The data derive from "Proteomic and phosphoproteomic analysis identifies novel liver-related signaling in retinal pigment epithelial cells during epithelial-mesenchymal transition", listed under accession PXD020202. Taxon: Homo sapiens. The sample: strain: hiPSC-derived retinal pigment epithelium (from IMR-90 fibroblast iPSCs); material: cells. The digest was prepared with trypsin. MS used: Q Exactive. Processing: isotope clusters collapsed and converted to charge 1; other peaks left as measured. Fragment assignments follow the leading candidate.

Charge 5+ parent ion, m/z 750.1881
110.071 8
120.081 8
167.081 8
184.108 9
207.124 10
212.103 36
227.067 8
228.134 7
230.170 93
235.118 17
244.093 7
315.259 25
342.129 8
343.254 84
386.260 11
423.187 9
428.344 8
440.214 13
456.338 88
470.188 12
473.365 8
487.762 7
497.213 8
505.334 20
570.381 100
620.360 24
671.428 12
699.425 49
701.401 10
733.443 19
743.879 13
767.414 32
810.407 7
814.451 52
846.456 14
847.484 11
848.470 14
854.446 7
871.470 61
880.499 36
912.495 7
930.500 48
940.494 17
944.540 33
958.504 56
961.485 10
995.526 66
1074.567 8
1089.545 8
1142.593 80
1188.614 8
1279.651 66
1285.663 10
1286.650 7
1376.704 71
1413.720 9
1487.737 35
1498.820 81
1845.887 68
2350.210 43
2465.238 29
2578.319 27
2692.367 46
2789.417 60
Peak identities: y4+ (767.414); y5+ (880.499); y6+ (995.526); y7+ (1142.593); y8+ (1279.651); y9+ (1376.704); y13+ (1845.887); y15+ (2350.210); y16+ (2465.238); y17+ (2578.319); y18+ (2692.367); y19+ (2789.417); b1+ (343.254); b2+ (456.338); b3+ (570.381); b4+ (699.425); b5+ (814.451); b6+ (871.470); b7+ (958.504); y10-NH3+ (1487.737); y10-H2O++ (743.879); b6-NH3+ (854.446); b7-H2O+ (940.494); a1+ (315.259); a2+ (428.344); a4+ (671.428); int(PN-CO) (184.108); int(PH-CO) (207.124); int(PN) (212.103); int(LN) (228.134); int(PH) (235.118); int(NE) (244.093); int(PED) (342.129); int(PNLD) (440.214); int(PEDQ) (470.188); int(PHFD) (497.213); int(FK[TMT6plex]) (505.334); int(DFK[TMT6plex]) (620.360); int(DIK[TMT6plex]D) (701.401); int(LDFK[TMT6plex]) (733.443); int(PNLDFK[TMT6plex]) (944.540); immonium H (110.071); immonium F (120.081); cleaved tag (230.170)
Peptide: [TMT6plex]-ILNEDGSPNLDFK[TMT6plex]PEDQPHFDIK[TMT6plex]DEF [99%]
Molecular formula: C161[13C]12H259N36[15N]3O53
Calculated mass: 3745.9084 Da
Precursor mass error: -1.1 ppm
Explained intensity: 84%
Source protein: Neudesin (NENF, Q9UMX5)
Organism: Homo sapiens
Measured neutral mass: 3745.904 Da
Residues the ladder does not order: F12-K13, P14-Q17, K23-F26